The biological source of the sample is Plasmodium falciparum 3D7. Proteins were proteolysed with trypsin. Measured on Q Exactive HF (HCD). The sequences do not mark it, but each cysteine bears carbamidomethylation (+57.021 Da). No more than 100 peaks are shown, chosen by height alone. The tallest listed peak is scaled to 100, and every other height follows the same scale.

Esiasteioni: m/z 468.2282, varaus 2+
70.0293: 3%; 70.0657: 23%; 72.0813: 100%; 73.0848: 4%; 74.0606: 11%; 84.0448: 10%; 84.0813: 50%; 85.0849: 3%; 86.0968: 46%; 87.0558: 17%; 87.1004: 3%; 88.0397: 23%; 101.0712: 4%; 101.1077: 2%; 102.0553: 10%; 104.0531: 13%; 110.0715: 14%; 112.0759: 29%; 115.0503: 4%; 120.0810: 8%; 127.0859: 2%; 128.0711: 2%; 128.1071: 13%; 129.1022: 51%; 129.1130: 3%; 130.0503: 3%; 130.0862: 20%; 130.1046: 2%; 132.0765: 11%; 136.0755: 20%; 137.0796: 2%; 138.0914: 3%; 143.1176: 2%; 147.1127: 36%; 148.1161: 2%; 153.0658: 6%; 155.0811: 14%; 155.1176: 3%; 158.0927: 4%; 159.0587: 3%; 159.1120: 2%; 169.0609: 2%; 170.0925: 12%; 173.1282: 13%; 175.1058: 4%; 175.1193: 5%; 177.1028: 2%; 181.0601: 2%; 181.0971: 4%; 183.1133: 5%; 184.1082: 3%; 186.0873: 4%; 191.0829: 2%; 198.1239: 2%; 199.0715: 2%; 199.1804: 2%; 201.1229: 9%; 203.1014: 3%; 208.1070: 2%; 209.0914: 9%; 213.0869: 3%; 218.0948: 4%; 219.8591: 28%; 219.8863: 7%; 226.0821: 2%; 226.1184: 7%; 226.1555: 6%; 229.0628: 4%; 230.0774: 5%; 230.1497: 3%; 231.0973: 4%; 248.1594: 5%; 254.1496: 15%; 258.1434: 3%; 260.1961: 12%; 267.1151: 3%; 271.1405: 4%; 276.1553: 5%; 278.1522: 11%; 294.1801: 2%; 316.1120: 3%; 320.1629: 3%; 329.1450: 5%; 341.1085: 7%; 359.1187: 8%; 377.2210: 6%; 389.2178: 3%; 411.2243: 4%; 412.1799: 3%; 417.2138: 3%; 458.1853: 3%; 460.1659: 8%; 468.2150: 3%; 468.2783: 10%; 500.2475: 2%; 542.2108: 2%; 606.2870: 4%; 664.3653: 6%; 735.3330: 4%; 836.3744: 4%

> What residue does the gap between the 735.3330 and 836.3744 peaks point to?
Gap: 101.0414 | Match: threonine (T) | Residue mass: 101.0477

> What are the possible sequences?
1) VTENDVMK - confident

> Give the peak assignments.
72.0813: imm V
129.1022: y1-H2O+
84.0813: imm K-NH3
147.1127: y1+
88.0397: imm D
130.0862: y1-NH3+
87.0558: imm N
104.0531: imm M
173.1282: a2+
74.0606: imm T
278.1522: y2+
102.0553: imm E
84.0448: imm E-H2O
201.1229: b2+
460.1659: int TEND
359.1187: int END
341.1085: int END-H2O
377.2210: y3+
329.1450: int NDV
183.1133: b2-H2O+
606.2870: y5+
735.3330: y6+
836.3744: y7+
73.0848: imm V 13C
458.1853: int ENDV
85.0849: imm K-NH3 13C
148.1161: y1+ 13C
542.2108: b5-NH3+
101.1077: imm K

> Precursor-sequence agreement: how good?
The theoretical value, m/z 468.2288, yields a relative error of -1.2 ppm.

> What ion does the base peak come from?
That's imm V at m/z 72.0813, in other words the immonium ion of valine.

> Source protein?
carbamoyl-phosphate synthase (ammonia) (PF3D7_1308200, Q8IEN3), residues 1189 to 1196.

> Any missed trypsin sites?
No site was missed.